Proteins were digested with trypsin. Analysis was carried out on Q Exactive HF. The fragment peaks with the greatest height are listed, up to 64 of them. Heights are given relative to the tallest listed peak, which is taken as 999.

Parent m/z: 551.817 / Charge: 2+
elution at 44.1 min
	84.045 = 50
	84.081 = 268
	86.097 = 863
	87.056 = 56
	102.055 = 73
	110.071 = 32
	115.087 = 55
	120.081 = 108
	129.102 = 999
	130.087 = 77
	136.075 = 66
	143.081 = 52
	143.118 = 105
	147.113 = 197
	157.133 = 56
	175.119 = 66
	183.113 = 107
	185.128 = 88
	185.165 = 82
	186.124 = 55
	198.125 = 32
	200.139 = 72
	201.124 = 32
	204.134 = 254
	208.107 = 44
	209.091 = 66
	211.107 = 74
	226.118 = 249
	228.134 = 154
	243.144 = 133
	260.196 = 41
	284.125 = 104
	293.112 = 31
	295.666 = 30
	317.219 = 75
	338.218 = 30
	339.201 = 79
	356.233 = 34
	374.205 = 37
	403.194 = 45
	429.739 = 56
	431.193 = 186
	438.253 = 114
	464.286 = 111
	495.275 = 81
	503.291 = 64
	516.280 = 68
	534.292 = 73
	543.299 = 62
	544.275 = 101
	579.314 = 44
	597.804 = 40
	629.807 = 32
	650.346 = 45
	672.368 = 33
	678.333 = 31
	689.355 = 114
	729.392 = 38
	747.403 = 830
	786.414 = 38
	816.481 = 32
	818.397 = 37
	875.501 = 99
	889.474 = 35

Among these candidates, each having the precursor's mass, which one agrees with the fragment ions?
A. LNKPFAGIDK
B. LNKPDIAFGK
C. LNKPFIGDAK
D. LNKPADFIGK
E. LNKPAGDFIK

Answer: D, LNKPADFIGK. Count of matched b and y ions: 10 for A, 10 for B, 10 for C, 14 for D and 11 for E.

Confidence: 99%
Identified fragments:
imm(K-NH3): 84.08
imm(L/I): 86.10
imm(N): 87.06
imm(F): 120.08
y1-H2O: 129.10
y1-NH3: 130.09
y1: 147.11
y2-H2O: 186.12
a2: 200.14
y2: 204.13
b2-NH3: 211.11
b2: 228.13
internal NK: 243.14
internal PAD: 284.13
y3: 317.22
b3-H2O: 338.22
b3-NH3: 339.20
b3: 356.23
y7²⁺: 374.21
y8-NH3²⁺: 429.74
internal PADF: 431.19
y8²⁺: 438.25
y4: 464.29
y9²⁺: 495.28
prec-NH3²⁺: 543.30
internal PADFI: 544.28
y5: 579.31
y6: 650.35
y7-H2O: 729.39
y7: 747.40
b7: 786.41
y8: 875.50